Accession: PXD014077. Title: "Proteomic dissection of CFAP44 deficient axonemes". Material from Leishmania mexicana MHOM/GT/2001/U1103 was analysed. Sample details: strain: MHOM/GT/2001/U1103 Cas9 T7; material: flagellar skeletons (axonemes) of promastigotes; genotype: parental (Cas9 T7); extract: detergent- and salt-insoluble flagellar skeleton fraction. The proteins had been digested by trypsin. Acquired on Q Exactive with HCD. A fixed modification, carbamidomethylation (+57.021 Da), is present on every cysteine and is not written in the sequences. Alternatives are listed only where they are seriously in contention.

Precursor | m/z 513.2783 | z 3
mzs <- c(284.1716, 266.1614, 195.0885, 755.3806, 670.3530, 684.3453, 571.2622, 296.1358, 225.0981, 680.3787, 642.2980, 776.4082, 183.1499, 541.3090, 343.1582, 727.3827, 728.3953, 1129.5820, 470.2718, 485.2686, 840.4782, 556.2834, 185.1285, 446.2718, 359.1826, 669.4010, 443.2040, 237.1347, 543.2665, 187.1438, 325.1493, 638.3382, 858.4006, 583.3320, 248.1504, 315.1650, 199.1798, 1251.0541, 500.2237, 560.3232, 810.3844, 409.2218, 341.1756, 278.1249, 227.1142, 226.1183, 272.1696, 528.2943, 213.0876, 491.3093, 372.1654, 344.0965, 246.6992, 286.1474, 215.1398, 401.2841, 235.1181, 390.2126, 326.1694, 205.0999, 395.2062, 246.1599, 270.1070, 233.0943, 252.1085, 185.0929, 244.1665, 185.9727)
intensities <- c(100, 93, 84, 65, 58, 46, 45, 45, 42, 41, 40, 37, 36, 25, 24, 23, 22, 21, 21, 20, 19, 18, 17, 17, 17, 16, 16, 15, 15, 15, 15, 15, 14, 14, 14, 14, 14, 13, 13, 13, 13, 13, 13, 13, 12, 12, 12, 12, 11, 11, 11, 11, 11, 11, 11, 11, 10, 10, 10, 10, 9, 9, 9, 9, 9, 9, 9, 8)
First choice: LASHFQALEASVHK [firm]
PTMs: none
Chemical formula: C69H108N20O20
Share of listed intensity explained: 39%
Bonds covered: 9 of 13
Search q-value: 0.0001
Protein: Uncharacterized protein (LMXM_03_0880, E9AJX2)
Protein's organism: Leishmania mexicana
Measured neutral mass: 1536.813 Da
Explained peaks:
ion	m/z
y2	284.1716
y2-H2O	266.1614
b7	755.3806
y6	670.3530
b6	684.3453
int ASH	296.1358
y5	541.3090
y4	470.2718
b5	556.2834
b2	185.1285
int ASHF	443.2040
int SHFQ	500.2237
b4	409.2218
int ASH-H2O	278.1249
a5	528.2943
int SHF	372.1654
int ASVH	395.2062
a3	244.1665